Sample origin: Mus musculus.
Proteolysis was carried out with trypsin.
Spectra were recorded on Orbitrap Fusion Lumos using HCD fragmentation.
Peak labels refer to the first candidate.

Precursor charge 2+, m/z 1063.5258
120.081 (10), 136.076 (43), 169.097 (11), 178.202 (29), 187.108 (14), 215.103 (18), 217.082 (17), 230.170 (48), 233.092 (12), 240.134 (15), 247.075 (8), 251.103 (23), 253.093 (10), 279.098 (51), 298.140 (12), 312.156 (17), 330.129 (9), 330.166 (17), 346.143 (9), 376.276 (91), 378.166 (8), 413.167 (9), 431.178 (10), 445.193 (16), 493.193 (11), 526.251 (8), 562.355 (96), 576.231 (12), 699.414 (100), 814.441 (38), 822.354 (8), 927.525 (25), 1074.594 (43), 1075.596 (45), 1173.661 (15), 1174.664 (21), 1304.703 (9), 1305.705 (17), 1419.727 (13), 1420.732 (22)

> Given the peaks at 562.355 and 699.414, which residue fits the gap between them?
Spacing 137.059 -> histidine (H), residue mass 137.059.

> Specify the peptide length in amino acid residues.
It has 15 residues.

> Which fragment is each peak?
376.276: y1+ +K[TMT6plex]
562.355: y2+ +W
699.414: y3+ +H
814.441: y4+ +D
927.525: y5+ +L
1074.594: y6+ +F
1173.661: y7+ +V
1304.703: y8+ +M
1419.727: y9+ +D
279.098: b2+ +YD
378.166: b3+ +V
493.193: b4+ +D
822.354: b7+ +TLD
576.231: b5-H2O+
251.103: a2+
187.108: int. DV-CO
215.103: int. DV
217.082: int. DT
247.075: int. DM
253.093: int. DH
312.156: int. DTL-H2O
330.129: int. DVD
330.166: int. DTL
346.143: int. DMV
431.178: int. DVDT
445.193: int. DTLD
120.081: immonium F
136.076: immonium Y
230.170: tag ion
1075.596: y6+ 13C
1174.664: y7+ 13C

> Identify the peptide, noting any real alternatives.
1. YDVDTLDMVFLDHWK[TMT6plex]	99%

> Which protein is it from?
Catechol O-methyltransferase (Comt, O88587), residues 173 to 187.

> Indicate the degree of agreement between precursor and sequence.
theoretical_mz=1063.5269; error=-1.1 ppm.

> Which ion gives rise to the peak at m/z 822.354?
The identity of the m/z 822.354 peak is b7+: the first 7 residues (YDVDTLD), charge 1+.

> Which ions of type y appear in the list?
y1, y2, y3, y4, y5, y6, y7, y8 and y9.